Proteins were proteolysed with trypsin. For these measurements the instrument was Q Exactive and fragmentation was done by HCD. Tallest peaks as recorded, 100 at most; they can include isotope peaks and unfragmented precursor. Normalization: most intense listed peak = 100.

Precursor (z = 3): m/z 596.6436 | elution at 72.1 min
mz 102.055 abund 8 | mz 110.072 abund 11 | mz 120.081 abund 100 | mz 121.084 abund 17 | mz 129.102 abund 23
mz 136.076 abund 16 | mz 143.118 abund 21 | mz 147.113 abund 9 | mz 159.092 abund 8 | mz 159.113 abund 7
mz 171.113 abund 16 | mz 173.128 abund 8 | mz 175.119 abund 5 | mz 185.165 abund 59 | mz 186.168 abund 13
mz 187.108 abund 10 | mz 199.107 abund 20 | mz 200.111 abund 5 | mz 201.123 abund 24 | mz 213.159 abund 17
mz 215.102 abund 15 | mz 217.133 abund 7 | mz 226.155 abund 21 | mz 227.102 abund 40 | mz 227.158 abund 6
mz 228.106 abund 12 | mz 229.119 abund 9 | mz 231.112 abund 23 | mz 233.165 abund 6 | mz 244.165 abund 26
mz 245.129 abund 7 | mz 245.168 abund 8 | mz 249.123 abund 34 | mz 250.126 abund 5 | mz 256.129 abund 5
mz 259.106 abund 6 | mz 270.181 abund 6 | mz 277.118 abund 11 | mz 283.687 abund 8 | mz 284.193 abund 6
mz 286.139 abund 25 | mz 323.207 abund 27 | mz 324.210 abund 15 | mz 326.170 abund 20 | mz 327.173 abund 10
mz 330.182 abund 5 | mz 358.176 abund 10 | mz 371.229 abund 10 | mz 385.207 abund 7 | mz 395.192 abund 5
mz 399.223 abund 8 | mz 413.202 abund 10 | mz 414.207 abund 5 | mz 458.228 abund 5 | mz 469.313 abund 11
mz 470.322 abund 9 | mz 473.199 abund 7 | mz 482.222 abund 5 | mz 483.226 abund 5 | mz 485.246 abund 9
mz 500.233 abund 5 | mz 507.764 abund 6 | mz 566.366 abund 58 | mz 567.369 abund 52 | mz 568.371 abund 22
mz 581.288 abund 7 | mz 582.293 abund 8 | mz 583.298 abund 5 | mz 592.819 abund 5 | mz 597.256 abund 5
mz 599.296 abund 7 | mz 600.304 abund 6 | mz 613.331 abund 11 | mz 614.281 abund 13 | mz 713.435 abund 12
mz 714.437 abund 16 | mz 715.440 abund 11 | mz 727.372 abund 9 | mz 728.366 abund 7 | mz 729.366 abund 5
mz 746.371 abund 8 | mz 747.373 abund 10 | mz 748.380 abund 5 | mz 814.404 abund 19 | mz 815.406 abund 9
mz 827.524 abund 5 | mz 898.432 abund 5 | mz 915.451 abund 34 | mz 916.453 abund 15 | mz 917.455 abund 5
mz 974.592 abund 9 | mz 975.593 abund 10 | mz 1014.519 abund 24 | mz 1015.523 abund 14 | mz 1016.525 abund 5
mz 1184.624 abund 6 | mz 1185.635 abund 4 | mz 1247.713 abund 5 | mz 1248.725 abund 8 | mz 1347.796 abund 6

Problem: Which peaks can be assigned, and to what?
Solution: [(147.113, "y1"), (485.246, "y4"), (727.372, "y6"), (814.404, "y7"), (915.451, "y8"), (458.228, "y8^2+"), (1014.519, "y9"), (507.764, "y9^2+"), (1184.624, "y11"), (592.819, "y11^2+"), (277.118, "b2"), (129.102, "y1-H2O"), (898.432, "y8-NH3"), (259.106, "b2-H2O"), (358.176, "b3-H2O"), (473.199, "b4-H2O"), (102.055, "a1"), (249.123, "a2"), (270.181, "GIV internal"), (286.139, "DIG internal"), (371.229, "GIVT internal"), (385.207, "VDIG internal"), (399.223, "DIGI internal"), (110.072, "Imm-H"), (120.081, "Imm-F"), (121.084, "Imm-F iso1"), (250.126, "a2 iso1"), (815.406, "y7 iso1"), (916.453, "y8 iso1"), (917.455, "y8 iso2"), (1015.523, "y9 iso1"), (1016.525, "y9 iso2"), (1185.635, "y11 iso1")]

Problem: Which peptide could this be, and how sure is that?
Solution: EFVDIGIVTSIESNHK
Reliability: almost certain, 99%

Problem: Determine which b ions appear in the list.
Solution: b2.

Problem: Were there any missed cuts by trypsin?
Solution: Zero missed sites.

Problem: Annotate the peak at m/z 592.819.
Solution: You are looking at y11^2+ at m/z 592.819, which corresponds to the last 11 residues (GIVTSIESNHK), charge 2+.

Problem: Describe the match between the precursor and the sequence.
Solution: The calculated value is m/z 596.6440, and the resulting error is -0.6 ppm.